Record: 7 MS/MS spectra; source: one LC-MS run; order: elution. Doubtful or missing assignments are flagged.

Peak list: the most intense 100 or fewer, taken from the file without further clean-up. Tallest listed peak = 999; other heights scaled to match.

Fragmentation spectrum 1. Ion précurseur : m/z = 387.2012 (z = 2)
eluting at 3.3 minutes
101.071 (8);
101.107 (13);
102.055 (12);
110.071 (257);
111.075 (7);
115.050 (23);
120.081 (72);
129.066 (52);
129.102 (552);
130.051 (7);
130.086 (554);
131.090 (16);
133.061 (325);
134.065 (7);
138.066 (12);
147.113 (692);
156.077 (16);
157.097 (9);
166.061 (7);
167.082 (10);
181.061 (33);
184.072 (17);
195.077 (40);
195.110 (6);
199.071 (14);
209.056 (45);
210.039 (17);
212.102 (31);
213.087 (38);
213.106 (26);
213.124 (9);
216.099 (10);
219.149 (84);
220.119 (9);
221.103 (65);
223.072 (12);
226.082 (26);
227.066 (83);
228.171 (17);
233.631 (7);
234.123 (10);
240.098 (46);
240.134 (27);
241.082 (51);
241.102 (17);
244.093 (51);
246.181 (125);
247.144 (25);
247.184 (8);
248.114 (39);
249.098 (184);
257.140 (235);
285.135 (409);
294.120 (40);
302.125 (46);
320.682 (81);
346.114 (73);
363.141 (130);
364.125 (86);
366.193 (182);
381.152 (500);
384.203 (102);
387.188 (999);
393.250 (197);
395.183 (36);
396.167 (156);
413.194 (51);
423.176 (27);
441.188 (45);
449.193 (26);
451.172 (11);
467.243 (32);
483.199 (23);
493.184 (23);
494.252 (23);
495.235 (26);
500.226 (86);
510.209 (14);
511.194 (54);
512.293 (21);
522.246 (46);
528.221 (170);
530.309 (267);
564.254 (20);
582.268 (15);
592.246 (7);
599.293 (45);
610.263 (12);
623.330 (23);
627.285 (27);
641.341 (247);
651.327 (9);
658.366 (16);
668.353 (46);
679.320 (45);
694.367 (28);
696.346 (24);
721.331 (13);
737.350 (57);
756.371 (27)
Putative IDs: unassigned

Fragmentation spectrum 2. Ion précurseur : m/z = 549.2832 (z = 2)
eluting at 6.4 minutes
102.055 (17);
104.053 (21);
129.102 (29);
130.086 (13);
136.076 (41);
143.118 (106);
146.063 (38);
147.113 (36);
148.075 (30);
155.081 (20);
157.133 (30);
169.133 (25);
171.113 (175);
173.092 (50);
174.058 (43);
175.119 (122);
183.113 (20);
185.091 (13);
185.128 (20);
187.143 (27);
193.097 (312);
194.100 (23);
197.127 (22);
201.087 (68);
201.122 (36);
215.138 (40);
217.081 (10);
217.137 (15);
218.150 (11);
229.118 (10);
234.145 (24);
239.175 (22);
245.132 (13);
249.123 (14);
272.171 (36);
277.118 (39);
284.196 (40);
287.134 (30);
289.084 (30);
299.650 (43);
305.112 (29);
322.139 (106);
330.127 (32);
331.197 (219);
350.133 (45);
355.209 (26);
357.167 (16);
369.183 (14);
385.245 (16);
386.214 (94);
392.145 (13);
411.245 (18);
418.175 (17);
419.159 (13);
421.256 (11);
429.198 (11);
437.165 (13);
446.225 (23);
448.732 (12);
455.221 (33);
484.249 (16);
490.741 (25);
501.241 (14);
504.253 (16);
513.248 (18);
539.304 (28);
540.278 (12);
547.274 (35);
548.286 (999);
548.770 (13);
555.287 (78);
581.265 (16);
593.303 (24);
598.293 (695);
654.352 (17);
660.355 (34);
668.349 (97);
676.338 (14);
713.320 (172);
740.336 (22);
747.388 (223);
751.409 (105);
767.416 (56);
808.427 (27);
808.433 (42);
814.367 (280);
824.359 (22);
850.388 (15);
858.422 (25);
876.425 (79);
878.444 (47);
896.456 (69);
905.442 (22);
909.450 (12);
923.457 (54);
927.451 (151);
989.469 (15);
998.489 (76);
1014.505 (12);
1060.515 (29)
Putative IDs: unidentified

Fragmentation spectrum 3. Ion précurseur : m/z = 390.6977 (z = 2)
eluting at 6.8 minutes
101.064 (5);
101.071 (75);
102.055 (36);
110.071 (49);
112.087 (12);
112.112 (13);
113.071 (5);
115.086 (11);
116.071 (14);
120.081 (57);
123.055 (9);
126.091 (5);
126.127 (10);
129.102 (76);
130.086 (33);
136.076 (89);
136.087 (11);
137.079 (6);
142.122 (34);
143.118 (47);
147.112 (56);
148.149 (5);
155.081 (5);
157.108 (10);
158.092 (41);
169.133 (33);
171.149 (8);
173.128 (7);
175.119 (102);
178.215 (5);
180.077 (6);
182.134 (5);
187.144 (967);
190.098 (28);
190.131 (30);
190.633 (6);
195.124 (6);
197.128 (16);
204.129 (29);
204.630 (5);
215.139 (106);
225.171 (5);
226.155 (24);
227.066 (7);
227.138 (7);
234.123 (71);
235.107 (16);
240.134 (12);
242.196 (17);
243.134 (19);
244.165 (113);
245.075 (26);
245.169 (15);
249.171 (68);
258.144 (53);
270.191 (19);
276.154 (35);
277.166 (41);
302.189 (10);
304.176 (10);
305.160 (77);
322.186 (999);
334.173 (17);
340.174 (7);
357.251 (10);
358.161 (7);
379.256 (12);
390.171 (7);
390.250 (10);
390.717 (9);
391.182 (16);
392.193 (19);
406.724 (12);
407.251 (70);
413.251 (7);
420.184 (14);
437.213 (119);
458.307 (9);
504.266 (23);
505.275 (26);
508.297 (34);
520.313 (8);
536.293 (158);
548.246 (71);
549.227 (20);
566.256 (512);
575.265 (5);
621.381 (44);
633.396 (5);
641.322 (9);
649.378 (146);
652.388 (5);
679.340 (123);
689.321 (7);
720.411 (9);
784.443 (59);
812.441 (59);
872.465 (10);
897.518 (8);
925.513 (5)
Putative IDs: no confident match

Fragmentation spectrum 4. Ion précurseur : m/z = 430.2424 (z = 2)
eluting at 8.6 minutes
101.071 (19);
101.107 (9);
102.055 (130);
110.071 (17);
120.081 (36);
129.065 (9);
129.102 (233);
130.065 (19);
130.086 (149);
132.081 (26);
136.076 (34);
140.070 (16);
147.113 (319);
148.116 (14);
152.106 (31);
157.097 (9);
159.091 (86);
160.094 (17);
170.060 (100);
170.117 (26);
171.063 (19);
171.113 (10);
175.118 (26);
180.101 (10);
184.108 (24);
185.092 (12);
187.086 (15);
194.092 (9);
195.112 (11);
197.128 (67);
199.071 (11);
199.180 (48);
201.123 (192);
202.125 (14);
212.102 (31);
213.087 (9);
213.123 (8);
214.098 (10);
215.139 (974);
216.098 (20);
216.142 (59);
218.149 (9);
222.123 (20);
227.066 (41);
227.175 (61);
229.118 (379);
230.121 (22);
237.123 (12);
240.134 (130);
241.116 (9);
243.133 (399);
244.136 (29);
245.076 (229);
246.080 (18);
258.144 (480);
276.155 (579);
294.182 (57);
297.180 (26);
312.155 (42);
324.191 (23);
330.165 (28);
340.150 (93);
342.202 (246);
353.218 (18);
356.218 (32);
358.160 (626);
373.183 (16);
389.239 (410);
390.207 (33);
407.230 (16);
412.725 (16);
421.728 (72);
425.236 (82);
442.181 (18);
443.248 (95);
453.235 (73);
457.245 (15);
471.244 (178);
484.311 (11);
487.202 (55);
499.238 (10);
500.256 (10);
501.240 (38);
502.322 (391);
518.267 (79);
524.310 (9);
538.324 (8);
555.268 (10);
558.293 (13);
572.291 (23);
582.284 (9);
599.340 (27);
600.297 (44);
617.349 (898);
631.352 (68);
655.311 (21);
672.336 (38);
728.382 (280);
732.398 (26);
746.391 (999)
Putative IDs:
1. LEDLLEK, 45%
2. LEDIIEK, 45%
The I/L forms fit the peaks equally well.
Marked peaks, taking the likeliest candidate:
101.11 imm(K)
102.06 imm(E)
129.10 y1-H2O
130.09 y1-NH3
147.11 y1
148.12 y1 iso1
199.18 int(LL-CO)
201.12 int(DL-CO)
202.13 int(DL-CO) iso1
215.14 a2
216.14 a2 iso1
227.07 int(ED-H2O)
227.18 int(LL)
229.12 int(DL)
230.12 int(DL) iso1
243.13 b2
244.14 b2 iso1
245.08 int(ED)
246.08 int(ED) iso1
258.14 y2-H2O
276.16 y2
330.17 a3
340.15 b3-H2O
342.20 int(DLL)
356.22 int(LLE)
358.16 b3
389.24 y3
421.73 prec-NH3(2+)
443.25 a4
453.24 b4-H2O
471.24 b4
484.31 y4-H2O
502.32 y4
599.34 y5-H2O
617.35 y5
728.38 y6-H2O
746.39 y6

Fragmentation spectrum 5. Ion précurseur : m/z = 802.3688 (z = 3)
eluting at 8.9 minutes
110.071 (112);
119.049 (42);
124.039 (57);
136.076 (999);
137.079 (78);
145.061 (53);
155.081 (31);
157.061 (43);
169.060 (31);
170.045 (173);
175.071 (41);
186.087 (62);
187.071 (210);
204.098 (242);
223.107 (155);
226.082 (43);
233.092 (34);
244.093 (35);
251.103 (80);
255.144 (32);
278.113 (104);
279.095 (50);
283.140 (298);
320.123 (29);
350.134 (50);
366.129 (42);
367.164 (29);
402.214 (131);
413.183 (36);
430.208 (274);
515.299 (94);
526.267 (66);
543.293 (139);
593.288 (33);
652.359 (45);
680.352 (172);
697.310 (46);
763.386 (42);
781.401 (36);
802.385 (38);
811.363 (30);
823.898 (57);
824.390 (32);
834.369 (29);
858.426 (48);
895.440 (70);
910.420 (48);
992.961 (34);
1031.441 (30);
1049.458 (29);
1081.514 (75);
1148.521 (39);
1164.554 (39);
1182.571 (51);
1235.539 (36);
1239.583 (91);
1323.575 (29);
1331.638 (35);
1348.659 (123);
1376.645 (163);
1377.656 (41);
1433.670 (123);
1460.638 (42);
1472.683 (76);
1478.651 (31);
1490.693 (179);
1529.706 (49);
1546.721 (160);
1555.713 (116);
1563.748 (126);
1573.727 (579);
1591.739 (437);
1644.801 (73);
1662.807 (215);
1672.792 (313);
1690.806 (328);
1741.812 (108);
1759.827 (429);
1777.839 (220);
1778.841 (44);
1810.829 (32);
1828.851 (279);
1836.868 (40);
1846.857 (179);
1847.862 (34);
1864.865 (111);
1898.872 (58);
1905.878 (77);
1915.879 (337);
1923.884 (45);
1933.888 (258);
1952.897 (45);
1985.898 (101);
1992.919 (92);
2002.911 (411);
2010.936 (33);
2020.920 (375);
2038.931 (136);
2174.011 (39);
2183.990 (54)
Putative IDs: no confident match

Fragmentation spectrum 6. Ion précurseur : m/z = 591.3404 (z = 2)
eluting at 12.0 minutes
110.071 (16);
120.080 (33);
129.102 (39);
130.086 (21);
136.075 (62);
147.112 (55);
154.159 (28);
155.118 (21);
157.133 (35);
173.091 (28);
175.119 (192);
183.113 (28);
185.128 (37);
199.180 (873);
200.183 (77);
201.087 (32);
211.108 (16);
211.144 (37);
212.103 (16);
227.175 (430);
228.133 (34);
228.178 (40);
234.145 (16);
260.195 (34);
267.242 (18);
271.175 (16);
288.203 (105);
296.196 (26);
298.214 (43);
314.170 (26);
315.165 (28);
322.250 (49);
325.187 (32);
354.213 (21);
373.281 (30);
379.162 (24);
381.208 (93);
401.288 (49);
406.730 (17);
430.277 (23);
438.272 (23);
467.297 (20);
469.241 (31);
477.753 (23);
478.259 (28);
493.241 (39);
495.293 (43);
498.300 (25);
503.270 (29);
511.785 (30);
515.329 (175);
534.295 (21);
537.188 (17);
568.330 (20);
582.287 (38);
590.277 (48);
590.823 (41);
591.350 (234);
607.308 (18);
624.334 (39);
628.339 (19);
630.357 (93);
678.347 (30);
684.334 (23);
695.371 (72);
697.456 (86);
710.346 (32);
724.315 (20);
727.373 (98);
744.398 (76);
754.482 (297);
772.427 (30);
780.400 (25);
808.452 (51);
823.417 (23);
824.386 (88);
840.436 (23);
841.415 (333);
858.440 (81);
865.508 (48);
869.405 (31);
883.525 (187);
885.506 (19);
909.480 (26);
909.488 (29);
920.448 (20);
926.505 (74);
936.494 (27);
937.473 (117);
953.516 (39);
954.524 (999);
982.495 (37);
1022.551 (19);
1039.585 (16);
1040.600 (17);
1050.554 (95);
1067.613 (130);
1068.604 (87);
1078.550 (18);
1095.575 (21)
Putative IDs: no confident match

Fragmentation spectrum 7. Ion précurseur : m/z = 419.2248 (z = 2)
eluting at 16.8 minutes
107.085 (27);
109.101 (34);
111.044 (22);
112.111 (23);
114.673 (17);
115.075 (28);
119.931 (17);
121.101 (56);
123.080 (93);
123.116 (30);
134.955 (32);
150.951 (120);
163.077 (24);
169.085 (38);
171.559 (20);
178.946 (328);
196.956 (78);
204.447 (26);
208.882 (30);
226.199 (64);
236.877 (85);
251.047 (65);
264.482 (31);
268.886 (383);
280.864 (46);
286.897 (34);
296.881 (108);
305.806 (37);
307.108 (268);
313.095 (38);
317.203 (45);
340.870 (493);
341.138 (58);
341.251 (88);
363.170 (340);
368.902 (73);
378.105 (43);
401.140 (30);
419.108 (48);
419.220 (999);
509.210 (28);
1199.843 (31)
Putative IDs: unknown

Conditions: Peptides were generated by digestion with trypsin. MS instrument: Orbitrap Fusion Lumos.